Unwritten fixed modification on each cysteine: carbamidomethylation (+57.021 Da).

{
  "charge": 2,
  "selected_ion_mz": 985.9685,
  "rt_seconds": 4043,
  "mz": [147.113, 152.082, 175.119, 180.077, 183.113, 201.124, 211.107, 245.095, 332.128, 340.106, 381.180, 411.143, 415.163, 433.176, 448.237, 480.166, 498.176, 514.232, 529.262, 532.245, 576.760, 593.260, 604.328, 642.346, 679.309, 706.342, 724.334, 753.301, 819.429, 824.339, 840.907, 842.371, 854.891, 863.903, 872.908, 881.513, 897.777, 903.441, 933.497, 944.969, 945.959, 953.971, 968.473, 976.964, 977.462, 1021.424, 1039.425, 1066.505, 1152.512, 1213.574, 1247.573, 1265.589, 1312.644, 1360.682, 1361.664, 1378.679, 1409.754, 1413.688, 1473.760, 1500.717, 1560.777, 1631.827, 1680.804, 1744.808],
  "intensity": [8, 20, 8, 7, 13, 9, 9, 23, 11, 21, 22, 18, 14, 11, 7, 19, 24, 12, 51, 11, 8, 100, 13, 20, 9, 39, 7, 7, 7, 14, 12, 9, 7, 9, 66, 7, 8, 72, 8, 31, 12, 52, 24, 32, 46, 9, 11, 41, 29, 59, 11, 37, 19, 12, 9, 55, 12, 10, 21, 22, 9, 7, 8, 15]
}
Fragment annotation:
- y1+, 147.113
- a1+, 152.082
- b1+, 180.077
- b2+, 340.106
- y3+, 381.180
- b3+, 411.143
- b4-H2O+, 480.166
- b4+, 498.176
- y5-CH4SO+, 529.262
- b11++, 576.760
- y5+, 593.260
- y6-CH4SO+, 642.346
- y6+, 706.342
- b7+, 753.301
- y7+, 819.429
- b8+, 824.339
- precursor-CH4SO++, 953.971
- precursor-H2O++, 976.964
- precursor-NH3++, 977.462
- b10-H2O+, 1021.424
- b10+, 1039.425
- b11+, 1152.512
- b12-H2O+, 1247.573
- b12+, 1265.589
- b13-H2O+, 1360.682
- b13-NH3+, 1361.664
- b13+, 1378.679
- y14-CH4SO+, 1409.754
- y14+, 1473.760
- y15+, 1560.777
- y16+, 1631.827
Ranked matches:
1. [Acetyl]-HCASPSAASQLILPDSM[Oxidation]K - 80%

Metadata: Species: Mus musculus. The sample: strain: C57BL/6; material: jejunum enterocytes. The digestion used trypsin. The peptide ions were fragmented by HCD.